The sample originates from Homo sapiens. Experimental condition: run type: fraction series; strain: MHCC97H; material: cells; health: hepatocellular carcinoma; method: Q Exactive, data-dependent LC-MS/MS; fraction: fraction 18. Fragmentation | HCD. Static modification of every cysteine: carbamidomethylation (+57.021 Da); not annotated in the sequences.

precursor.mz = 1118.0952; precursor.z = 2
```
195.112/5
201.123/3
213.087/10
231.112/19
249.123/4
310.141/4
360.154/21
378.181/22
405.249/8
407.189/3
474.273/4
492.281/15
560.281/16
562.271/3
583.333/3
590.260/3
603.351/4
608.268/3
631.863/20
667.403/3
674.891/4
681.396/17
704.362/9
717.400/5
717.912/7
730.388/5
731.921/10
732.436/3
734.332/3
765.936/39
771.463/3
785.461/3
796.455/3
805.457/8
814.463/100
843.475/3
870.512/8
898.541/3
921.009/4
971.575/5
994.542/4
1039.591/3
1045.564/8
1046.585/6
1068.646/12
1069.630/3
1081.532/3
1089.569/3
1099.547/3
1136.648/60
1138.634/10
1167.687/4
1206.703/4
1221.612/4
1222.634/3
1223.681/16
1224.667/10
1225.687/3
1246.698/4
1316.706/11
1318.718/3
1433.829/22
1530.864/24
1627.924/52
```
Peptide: FTFPDPPPLSPPVLGLHGVTF (0.99)
Mods: none
Formula: C110H159N23O27
Precursor error: -0.8 ppm
Matched intensity: 69%
Cleavages seen: 10 of 20
From protein: ATP-binding cassette sub-family F member 1 (ABCF1, Q8NE71)
Location: 612-632
Protein's organism: Homo sapiens
Residues the ladder does not order: F1-T2, F3-D5, P8-L9, P12-V13, G15-L16, H17-F21
Peak annotations:
PP internal: 195.112
LS internal: 201.123
PD internal: 213.087
b2-H2O+: 231.112
b2+: 249.123
PDP internal: 310.141
FPD internal: 360.154
b3-H2O+: 378.181
PPPL internal: 405.249
PDPP internal: 407.189
PPPLS internal: 492.281
y5+: 560.281
b5-H2O+: 590.260
b5+: 608.268
y14++: 717.400
y7+: 730.388
y15++: 765.936
y16-H2O++: 805.457
y16++: 814.463
y8+: 843.475
y10+: 1039.591
b10-H2O+: 1081.532
b10+: 1099.547
y11+: 1136.648
y12+: 1223.681
y14+: 1433.829
y15+: 1530.864
y16+: 1627.924